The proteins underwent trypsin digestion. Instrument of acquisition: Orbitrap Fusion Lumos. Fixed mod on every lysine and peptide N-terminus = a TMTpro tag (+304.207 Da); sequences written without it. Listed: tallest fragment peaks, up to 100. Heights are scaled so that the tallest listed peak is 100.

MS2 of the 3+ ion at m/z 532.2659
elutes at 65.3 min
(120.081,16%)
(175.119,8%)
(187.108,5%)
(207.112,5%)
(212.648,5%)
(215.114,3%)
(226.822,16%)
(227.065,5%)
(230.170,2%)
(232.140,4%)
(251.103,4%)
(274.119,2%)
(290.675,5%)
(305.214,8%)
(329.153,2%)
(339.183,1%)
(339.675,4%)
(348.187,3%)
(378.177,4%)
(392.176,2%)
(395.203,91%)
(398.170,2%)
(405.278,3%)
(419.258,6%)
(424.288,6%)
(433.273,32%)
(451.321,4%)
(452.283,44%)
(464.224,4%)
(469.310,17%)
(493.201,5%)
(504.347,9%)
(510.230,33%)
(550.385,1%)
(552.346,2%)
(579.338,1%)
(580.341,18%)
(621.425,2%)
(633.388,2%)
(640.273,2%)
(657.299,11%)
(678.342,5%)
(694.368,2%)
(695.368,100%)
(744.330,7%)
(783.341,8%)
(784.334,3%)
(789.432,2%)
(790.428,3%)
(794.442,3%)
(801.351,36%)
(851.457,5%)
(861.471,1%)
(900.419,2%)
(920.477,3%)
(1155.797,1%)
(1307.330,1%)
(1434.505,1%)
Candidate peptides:
- FQDVGSFDYGR (99%)
Calculated mass: 1593.7748 Da | Error: +0.7 ppm | Explained intensity: 73% | Cleavages seen: 10 of 10 | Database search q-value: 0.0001 | Measured neutral mass: 1593.776 Da
Assigned peaks: 120.081 [F immonium]; 175.119 [y1]; 215.114 [y2-NH3]; 232.140 [y2]; 305.214 [tag ion]; 329.153 [y5++]; 378.177 [y3-NH3]; 392.176 [y7-H2O++]; 395.203 [y3]; 424.288 [a1]; 452.283 [b1]; 493.201 [y4-NH3]; 510.230 [y4]; 552.346 [a2]; 580.341 [b2]; 640.273 [y5-NH3]; 657.299 [y5]; 678.342 [b3-NH3]; 695.368 [b3]; 744.330 [y6]; 783.341 [y7-H2O]; 794.442 [b4]; 801.351 [y7]; 851.457 [b5]; 900.419 [y8]; 920.477 [b6-H2O]